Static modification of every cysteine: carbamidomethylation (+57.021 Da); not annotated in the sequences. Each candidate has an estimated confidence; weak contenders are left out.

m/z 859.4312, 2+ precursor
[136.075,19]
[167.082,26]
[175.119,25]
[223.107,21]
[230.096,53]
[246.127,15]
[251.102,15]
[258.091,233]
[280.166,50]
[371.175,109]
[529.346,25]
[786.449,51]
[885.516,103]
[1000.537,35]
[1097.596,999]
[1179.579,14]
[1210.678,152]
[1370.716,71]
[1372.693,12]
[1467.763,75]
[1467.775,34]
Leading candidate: YSPCLPDVQEQLIR
Confidence: 0.99
Not ruled out: none
Calculated monoisotopic mass: 1716.8505 Da | Mass error: -1.5 ppm | Taxon: Trichoplusia ni | Measured neutral mass: 1716.848 Da
Annotated peaks: 136.075 [imm Y]; 175.119 [y1]; 223.107 [a2]; 230.096 [int. PC-CO]; 251.102 [b2]; 258.091 [int. PC]; 371.175 [int. PCL]; 529.346 [y4]; 786.449 [y6]; 885.516 [y7]; 1000.537 [y8]; 1097.596 [y9]; 1210.678 [y10]; 1370.716 [y11]; 1467.763 [y12]

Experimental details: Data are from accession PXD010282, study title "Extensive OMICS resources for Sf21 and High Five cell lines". Species listed for the study: Spodoptera frugiperda and Trichoplusia ni. Conditions of this sample: strain: High Five; material: cells; extract: tryptic peptides, high pH reversed-phase prefractionated; method: MaxQuant Andromeda peak list, HCD FTMS. The peptides come from proteins digested with trypsin. Fragment peaks have been charge-reduced to 1+ wherever their charge could be determined.